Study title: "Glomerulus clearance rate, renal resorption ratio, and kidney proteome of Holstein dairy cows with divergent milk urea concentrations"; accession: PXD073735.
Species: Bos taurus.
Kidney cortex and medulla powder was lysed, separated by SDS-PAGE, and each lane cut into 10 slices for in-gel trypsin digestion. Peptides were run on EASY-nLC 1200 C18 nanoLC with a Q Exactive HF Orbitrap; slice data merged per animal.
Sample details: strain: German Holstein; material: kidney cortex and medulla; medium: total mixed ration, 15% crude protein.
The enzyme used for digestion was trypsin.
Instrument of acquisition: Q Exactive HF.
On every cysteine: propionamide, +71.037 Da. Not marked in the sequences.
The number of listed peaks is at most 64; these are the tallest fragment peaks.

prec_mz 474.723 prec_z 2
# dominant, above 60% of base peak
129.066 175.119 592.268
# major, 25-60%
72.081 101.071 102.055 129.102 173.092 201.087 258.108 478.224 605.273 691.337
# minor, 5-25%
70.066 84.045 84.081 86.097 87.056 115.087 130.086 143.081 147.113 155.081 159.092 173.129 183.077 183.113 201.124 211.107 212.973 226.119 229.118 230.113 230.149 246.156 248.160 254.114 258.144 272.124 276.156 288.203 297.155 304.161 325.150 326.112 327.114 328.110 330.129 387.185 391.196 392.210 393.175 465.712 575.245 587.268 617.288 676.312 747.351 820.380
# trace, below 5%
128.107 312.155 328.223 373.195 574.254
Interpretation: GAEVNSSER [0.99]
Mods: none; Formula: C36H61N13O17; Cleavages seen: 7 of 8; Source protein: Monocarboxylate transporter 2 (SLC16A7, Q2EF45); Position in protein: 470-478; Species: Bos taurus; Neutral mass: 947.431 Da; Order not fixed by the main ion series: G1-A2
Fragment matches:
72.081	imm(V)
84.045	imm(E-H2O)
87.056	imm(N)
101.071	a2
102.055	imm(E)
129.066	b2
173.092	int(AE-CO)
175.119	y1
183.077	int(AE-H2O)
201.087	int(AE)
201.124	int(EV-CO)
211.107	int(EV-H2O)
229.118	int(EV)
230.113	a3
258.108	b3
304.161	y2
391.196	y3
465.712	precursor-H2O^2+
478.224	y4
574.254	y5-H2O
575.245	y5-NH3
592.268	y5
691.337	y6
820.380	y7